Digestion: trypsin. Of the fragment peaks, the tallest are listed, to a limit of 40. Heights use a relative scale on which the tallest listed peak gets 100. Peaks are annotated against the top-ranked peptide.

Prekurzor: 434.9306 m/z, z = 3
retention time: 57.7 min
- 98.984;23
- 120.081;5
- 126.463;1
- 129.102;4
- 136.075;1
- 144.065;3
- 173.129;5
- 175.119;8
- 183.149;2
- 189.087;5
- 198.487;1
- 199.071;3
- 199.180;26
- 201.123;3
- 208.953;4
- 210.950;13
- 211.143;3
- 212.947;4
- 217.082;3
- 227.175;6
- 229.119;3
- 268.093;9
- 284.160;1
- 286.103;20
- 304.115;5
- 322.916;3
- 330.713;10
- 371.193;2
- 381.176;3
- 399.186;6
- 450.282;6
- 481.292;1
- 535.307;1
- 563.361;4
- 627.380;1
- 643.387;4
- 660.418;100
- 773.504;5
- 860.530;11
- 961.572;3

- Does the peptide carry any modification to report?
  No, there is none to report.

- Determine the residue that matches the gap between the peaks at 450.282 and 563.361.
  Taking the difference yields 113.079, in agreement with leucine or isoleucine (L/I), residue mass 113.084.

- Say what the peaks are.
  660.418 y5, 199.180 a2, 286.103 int. DTS-H2O, 860.530 y7, 330.713 y5++, 175.119 y1, 450.282 y3, 227.175 b2, 173.129 int. SI-CO, 189.087 int. TS, 304.115 int. DTS, 773.504 y6, 120.081 immonium F, 643.387 y5-NH3, 563.361 y4, 201.123 int. SI, 199.071 int. DT-H2O, 229.119 int. LD, 217.082 int. DT, 961.572 y8, 211.143 int. IP, 183.149 int. IP-CO, 481.292 y8++

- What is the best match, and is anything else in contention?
  LLDTSIPLFKR
Posterior probability: 99%
Alternatives: none

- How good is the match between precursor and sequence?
  The calculated m/z equals 434.9309; accordingly, the error equals -0.6 ppm.